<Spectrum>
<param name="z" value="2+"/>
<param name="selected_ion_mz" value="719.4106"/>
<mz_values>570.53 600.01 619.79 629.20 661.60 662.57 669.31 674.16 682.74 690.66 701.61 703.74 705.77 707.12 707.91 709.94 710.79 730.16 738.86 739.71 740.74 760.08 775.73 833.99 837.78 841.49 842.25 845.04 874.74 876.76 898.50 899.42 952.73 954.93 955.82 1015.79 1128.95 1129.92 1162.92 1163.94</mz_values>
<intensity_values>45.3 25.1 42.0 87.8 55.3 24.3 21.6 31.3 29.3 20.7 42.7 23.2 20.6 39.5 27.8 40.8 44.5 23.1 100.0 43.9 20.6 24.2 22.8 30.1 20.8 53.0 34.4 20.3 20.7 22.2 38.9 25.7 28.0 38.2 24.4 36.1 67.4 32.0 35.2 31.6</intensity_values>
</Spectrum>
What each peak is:
710.79: precursor-H2O++
1015.79: b9
Peptide call: SLFLTRPSLIQY
Probability correct: 0.35
Precursor neutral mass: 1436.807 Da

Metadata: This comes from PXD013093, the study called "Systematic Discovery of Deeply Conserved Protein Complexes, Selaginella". The sample under study is from Selaginella moellendorffii. Digested with trypsin. For these measurements the instrument was Orbitrap Fusion Lumos. MS2 resolution: low (0.5 m/z tolerance).